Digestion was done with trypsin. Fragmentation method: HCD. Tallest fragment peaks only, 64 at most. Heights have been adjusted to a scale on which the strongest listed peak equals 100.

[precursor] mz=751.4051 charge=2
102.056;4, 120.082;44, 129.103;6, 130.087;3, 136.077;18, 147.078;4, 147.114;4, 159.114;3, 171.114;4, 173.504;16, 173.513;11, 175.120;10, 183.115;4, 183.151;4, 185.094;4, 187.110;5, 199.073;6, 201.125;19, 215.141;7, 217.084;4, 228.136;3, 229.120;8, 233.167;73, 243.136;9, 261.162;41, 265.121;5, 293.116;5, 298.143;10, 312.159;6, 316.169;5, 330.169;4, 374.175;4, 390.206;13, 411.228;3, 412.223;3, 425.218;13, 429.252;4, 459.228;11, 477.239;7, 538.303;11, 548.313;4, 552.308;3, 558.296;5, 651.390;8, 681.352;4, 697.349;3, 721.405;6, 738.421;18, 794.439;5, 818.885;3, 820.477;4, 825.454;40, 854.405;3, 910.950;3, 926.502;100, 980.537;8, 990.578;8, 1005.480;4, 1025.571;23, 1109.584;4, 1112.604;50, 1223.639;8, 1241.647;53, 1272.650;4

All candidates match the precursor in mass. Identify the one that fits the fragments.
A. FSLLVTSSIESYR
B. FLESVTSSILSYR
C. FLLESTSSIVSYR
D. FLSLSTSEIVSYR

Answer: B (FLESVTSSILSYR).

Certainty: 99%
Explained peaks: 102.06 immonium E, 120.08 immonium F, 136.08 immonium Y, 159.11 internal SV-CO, 175.12 y1, 183.12 internal VT-H2O, 187.11 internal SV, 199.07 internal ES-H2O, 201.13 internal VT, 215.14 internal LE-CO, 217.08 internal ES, 233.17 a2, 243.14 internal LE, 261.16 b2, 312.16 internal LES-H2O, 330.17 internal LES, 390.21 b3, 425.22 y3, 459.23 b4-H2O, 477.24 b4, 538.30 y4, 558.30 b5-H2O, 651.39 y5, 738.42 y6, 825.45 y7, 926.50 y8, 1025.57 y9, 1112.60 y10, 1223.64 y11-H2O, 1241.65 y11